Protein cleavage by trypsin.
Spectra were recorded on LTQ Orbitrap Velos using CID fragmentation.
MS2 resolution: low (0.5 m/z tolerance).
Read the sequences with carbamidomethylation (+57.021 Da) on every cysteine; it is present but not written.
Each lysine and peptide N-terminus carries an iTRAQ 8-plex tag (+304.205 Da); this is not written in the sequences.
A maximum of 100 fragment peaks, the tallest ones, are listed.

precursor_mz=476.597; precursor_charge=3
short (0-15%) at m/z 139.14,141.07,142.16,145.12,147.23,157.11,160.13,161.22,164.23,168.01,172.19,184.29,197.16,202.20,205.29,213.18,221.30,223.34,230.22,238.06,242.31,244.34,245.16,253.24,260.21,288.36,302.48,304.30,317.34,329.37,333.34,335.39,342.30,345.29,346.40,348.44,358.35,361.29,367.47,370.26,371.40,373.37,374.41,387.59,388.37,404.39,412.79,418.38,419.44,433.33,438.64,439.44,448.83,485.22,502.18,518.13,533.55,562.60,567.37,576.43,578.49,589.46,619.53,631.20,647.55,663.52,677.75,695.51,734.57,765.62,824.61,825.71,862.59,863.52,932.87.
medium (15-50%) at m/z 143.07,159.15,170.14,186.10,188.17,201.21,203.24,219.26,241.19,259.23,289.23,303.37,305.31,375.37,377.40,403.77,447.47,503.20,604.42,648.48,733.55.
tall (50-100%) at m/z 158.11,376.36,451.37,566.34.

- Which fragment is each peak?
  m/z 451.37: y1 +K
m/z 566.34: y2 +D
m/z 695.51: y3 +E
m/z 824.61: y4 +E
m/z 412.79: y4^2
m/z 376.36: b1 +A
m/z 604.42: b3 +VE
m/z 733.55: b4 +E
m/z 862.59: b5 +E
m/z 358.35: b4-H2O^2
m/z 447.47: a2
m/z 576.43: a3
m/z 377.40: b1 iso1
m/z 567.37: y2 iso1
m/z 734.57: b4 iso1
m/z 863.52: b5 iso1

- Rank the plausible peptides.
  AVEEEDK
Match probability: 0.90

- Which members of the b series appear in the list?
  b1, b3, b4 and b5.

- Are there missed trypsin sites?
  No missed sites.